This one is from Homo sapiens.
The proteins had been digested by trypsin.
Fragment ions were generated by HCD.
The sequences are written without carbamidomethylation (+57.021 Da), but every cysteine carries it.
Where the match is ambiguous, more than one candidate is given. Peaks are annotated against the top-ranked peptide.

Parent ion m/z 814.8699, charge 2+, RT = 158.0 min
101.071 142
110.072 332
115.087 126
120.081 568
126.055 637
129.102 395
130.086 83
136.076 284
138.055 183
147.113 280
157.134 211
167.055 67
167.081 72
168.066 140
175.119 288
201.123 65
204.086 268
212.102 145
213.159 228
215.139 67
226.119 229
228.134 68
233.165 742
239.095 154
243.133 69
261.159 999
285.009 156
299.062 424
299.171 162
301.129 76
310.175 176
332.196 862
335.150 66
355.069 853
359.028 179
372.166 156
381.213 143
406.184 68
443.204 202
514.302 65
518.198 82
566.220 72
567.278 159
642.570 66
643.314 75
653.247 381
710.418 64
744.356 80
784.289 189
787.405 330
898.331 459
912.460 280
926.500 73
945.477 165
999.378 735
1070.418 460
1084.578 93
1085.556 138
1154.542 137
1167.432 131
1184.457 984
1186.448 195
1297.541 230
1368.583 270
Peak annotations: 261.159 b2, 1184.457 y10, 332.196 b3, 233.165 a2, 999.378 y8, 120.081 immonium F, 1070.418 y9, 898.331 y7, 653.247 y5, 175.119 y1, 1368.583 y12, 1297.541 y11, 784.289 y6, 299.171 internal AIN, 1167.432 y10-17, 566.220 y4, 406.184 y3, 228.134 internal IN, 335.150 y2
ID: FLAINATNMSCACR (high, 99%)
Molecular formula: C66H109N21O21S3; Mass error: -1.0 ppm; Matched intensity: 48%; Backbone bonds with an ion: 12 of 13; Organism: Homo sapiens; Neutral mass: 1627.725 Da